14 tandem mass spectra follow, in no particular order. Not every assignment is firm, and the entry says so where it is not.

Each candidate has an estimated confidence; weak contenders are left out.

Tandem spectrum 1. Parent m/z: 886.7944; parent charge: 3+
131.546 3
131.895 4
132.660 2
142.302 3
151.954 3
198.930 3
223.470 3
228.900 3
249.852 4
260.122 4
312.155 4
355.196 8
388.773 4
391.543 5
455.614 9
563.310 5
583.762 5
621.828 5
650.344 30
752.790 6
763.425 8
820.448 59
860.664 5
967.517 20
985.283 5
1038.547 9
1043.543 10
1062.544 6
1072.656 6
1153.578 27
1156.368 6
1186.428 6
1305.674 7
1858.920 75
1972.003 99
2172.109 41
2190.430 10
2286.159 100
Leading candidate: no peptide assigned

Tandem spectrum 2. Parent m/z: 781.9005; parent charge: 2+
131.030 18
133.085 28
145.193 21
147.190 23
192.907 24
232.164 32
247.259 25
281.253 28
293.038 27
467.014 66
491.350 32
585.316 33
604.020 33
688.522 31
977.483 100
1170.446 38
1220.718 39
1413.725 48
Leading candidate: unassigned

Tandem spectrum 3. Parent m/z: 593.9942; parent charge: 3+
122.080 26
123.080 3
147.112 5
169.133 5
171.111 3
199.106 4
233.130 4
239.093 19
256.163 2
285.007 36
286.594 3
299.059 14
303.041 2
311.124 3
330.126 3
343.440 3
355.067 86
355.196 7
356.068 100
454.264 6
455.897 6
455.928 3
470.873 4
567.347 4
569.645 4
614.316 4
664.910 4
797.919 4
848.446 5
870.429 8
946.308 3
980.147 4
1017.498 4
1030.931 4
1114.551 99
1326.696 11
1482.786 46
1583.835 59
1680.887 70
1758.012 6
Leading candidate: VPTGVVIPFGSMELALK, carrying a sodium ion in place of a proton (+21.982 Da) at an undetermined site (highly likely, 90%)
Assignments:
1114.551: y10
1680.887: y16
1583.835: y15
1482.786: y14
1326.696: y12
870.429: y8
355.196: b4
454.264: b5
147.112: y1
169.133: a2
614.316: y11²⁺
199.106: internal-PT
567.347: internal-PTGVVI
1017.498: y9
171.111: internal-PT-CO
256.163: internal-GVV

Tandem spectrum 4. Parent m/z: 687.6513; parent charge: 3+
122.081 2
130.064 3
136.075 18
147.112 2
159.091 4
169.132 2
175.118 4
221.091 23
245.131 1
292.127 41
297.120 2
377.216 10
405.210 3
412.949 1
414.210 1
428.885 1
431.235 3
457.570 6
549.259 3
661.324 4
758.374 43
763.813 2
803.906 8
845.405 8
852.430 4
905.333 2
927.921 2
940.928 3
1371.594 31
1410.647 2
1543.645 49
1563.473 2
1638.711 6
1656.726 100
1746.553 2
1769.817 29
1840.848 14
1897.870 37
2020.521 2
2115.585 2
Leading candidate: YGAIIGDFNGWSPTENAAR + a sodium ion in place of a proton (+21.982 Da) (site open) (highly likely, 90%)
Assignments:
1656.726: y15
1543.645: y14
758.374: y7
292.127: b3
1897.870: y18
1769.817: y16
221.091: b2
136.075: Y immonium
1840.848: y17
377.216: a4
845.405: y8
1638.711: y15-H2O
175.118: y1
661.324: y6
159.091: W immonium
940.928: y18-NH3²⁺
405.210: b4
431.235: y4
763.813: y14-NH3²⁺
414.210: y4-NH3

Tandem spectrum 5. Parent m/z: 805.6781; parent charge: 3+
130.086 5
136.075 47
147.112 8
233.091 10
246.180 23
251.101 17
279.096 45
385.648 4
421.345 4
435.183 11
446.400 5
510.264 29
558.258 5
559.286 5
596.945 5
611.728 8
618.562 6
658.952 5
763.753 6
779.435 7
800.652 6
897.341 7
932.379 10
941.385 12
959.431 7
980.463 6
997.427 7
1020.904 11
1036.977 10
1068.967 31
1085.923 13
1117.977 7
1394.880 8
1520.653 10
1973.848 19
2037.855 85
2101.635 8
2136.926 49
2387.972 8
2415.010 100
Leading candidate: YDVGVEEAGEYTM(+15.99)ILNSDEVK and a calcium ion in place of two protons (+37.947 Da), position not fixed by the fragments (about even, 40%)
Assignments:
2415.010: precursor
2037.855: y18
2136.926: y19
136.075: Y immonium
279.096: b2
1068.967: y19²⁺
246.180: y2
1973.848: y18-CH4SO
251.101: a2
941.385: y16²⁺
435.183: b4
932.379: y16-H2O²⁺
147.112: y1
130.086: y1-NH3

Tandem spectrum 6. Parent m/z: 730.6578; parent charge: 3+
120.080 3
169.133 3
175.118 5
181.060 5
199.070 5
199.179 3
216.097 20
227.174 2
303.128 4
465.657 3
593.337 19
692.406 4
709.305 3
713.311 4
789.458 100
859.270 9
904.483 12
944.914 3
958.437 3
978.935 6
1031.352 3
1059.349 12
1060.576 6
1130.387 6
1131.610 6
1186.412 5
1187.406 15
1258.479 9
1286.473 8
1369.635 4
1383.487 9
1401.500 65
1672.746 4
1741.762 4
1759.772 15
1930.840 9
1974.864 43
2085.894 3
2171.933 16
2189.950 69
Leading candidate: SQSQSTSDAEAGVDPVGFLTR plus a calcium ion in place of two protons (+37.947 Da), site not determined (highly likely, 90%)
Assignments:
789.458: y7
2189.950: precursor
1401.500: b14
1974.864: y19
216.097: b2
593.337: y5
1759.772: y17
1187.406: b12
904.483: y8
1059.349: b10
1258.479: a13
1383.487: b14-H2O
859.270: b8
1286.473: b13
1060.576: y10
1130.387: b11
1131.610: y11
978.935: y19-H2O²⁺
199.070: b2-NH3
175.118: y1
692.406: y6
303.128: b3
1741.762: y17-H2O
1672.746: y16
2085.894: y20-NH3
1031.352: a10
120.080: F immonium

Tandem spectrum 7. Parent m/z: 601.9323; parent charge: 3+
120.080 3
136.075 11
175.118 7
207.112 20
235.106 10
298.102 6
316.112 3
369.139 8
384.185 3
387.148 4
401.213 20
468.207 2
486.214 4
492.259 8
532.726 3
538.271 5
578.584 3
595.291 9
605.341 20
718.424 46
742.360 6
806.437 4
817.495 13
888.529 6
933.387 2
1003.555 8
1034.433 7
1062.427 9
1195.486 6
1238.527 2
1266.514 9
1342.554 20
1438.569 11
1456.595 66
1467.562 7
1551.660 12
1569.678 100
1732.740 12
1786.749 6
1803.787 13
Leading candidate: AYLNFMGNEFGHPER + a sodium ion in place of a proton (+21.982 Da) (site open) (highly likely, 90%)
Assignments:
1569.678: y13
1456.595: y12
401.213: y3
1342.554: y11
207.112: a2
1803.787: precursor
1551.660: y13-H2O
1732.740: y14
136.075: Y immonium
235.106: b2
1062.427: b9
595.291: y5
1266.514: b11
175.118: y1
1034.433: a9
1195.486: y10
742.360: y6
538.271: y4
532.726: y9²⁺
120.080: F immonium
384.185: y3-NH3
1238.527: a11

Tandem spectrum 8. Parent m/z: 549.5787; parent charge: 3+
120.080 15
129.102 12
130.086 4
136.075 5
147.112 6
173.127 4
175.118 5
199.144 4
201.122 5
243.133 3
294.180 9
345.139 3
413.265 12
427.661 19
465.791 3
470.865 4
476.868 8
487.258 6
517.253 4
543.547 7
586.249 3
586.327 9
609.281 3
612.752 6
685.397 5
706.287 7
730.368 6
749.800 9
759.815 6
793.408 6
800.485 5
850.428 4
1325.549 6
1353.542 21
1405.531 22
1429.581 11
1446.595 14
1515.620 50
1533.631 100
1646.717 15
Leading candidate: ISQEVSGDALGEEFK plus a calcium ion in place of two protons (+37.947 Da), site not determined (less likely, 20%); else LSQEVSGDALGEEFK plus a calcium ion in place of two protons (+37.947 Da), site not determined (less likely, 20%)
Assignments (first sequence):
1533.631: y14
1515.620: y14-H2O
1353.542: b13
1646.717: precursor
120.080: F immonium
1446.595: y13
129.102: y1-H2O
1429.581: y13-NH3
294.180: y2
147.112: y1
1325.549: a13
793.408: y7
201.122: b2
130.086: y1-NH3
173.127: a2
609.281: y5

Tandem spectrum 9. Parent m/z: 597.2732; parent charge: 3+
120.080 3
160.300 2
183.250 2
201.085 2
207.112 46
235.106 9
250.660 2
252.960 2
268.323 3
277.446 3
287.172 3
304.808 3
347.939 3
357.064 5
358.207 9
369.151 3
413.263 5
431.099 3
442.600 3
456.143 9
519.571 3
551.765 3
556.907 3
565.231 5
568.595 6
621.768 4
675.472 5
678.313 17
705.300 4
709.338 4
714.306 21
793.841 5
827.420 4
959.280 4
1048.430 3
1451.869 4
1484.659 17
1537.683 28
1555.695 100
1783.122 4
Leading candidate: no peptide assigned

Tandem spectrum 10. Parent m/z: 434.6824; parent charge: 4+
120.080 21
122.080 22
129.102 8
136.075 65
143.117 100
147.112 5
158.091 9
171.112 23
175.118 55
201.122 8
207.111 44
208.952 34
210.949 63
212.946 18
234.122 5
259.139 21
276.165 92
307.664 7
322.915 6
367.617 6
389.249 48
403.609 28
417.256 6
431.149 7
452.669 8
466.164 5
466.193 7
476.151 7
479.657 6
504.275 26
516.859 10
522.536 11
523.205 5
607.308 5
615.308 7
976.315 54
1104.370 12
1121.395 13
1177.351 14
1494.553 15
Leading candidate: GLAYDTSDDQQDITR + a calcium ion in place of two protons (+37.947 Da) (site open) (highly likely, 90%)
Assignments:
143.117: a2
276.165: y2
136.075: Y immonium
175.118: y1
976.315: b9
389.249: y3
504.275: y4
171.112: b2
259.139: y2-NH3
1494.553: y12
1104.370: b10
158.091: y1-NH3
307.664: y5-H2O²⁺
615.308: y5-NH3

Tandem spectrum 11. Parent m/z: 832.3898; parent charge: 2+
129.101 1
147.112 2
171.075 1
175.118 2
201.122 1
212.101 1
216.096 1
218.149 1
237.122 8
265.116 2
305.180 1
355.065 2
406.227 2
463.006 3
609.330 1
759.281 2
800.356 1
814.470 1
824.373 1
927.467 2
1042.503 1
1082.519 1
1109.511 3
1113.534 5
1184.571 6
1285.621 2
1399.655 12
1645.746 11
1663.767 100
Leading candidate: TYNTAADSLLGETSAK + a sodium ion in place of a proton (+21.982 Da) (site open) (highly likely, 90%)
Assignments:
1663.767: precursor
1399.655: y14
237.122: a2
1184.571: y12
1113.534: y11
927.467: y9
265.116: b2
1285.621: y13
406.227: y4
147.112: y1
218.149: y2
201.122: y2-NH3
1042.503: y10
305.180: y3
129.101: y1-H2O

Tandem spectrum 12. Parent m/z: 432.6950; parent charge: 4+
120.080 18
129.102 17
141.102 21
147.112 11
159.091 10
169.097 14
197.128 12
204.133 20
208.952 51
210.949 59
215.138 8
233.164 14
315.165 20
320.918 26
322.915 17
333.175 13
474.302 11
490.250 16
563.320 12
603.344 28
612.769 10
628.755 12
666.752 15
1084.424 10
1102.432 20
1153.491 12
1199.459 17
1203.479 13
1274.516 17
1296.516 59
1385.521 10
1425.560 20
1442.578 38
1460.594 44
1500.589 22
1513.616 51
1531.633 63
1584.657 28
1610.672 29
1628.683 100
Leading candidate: VPAWATYVQPEDEGK with a calcium ion in place of two protons (+37.947 Da) (unlocalised) (highly likely, 90%)
Assignments:
1628.683: y14
1531.633: y13
1513.616: y13-H2O
1460.594: y12
1442.578: y12-H2O
1610.672: y14-H2O
141.102: internal-PA-CO
204.133: y2
1102.432: y9
315.165: y3-H2O
129.102: y1-H2O
1274.516: y11
169.097: internal-PA
1203.479: y10
333.175: y3
628.755: y11-H2O²⁺
197.128: b2
147.112: y1
159.091: W immonium
1084.424: y9-H2O

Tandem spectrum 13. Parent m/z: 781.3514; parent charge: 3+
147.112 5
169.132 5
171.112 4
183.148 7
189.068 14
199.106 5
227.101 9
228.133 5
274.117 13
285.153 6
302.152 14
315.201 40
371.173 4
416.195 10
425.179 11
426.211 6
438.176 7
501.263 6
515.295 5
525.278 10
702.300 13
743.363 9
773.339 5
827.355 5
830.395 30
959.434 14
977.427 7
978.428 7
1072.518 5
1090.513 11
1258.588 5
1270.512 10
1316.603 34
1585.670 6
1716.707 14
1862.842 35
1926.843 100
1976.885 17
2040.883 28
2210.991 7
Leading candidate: MGINPIMM(+15.99)SAGELESGNAGEPAK with a sodium ion in place of a proton (+21.982 Da); the site is not settled (more likely than not, 75%); else MGINPIM(+15.99)MSAGELESGNAGEPAK with a sodium ion in place of a proton (+21.982 Da) (unlocalised) (less likely, 15%)
Assignments (first sequence):
1926.843: y19
315.201: y3
1862.842: y19-CH4SO
830.395: y9
2040.883: y20
1976.885: y20-CH4SO
959.434: y10
189.068: b2
302.152: b3
1716.707: y17
1270.512: b12
416.195: b4
743.363: y8
227.101: internal-EP
2210.991: y22
501.263: y5
285.153: internal-GIN
1585.670: y16
147.112: y1
1072.518: y11
228.133: internal-IN
199.106: internal-EP-CO
171.112: internal-GI

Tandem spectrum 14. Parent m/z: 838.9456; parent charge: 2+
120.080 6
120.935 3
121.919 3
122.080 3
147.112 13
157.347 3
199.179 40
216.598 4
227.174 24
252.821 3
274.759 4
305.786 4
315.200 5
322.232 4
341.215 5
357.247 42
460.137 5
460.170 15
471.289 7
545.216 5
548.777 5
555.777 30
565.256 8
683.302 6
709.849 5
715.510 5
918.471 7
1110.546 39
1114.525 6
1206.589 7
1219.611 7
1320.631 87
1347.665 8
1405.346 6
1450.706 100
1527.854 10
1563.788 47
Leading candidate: IINSDEVQSVVNPIK and a sodium ion in place of a proton (+21.982 Da), position not fixed by the fragments (highly likely, 90%)
Assignments:
1450.706: y13
1320.631: b12
1563.788: y14
357.247: y3
199.179: a2
227.174: b2
147.112: y1
565.256: b5
471.289: y4
1206.589: b11
341.215: b3

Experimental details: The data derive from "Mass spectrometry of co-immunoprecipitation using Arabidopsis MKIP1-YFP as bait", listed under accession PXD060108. The sample derives from Arabidopsis thaliana. Co-immunoprecipitation with anti-YFP beads coupled to shotgun proteomics was used to identify proteins bound to the plastid protein MKIP1 in Arabidopsis lines expressing MKIP1-YFP, with untransformed wild-type (Col-0) plants as controls. Three independent experiments with multiple replicate plants were analysed separately. Enzyme used for proteolysis: trypsin. MS used: Q Exactive. The software merged each recognised isotope cluster into one peak at charge 1.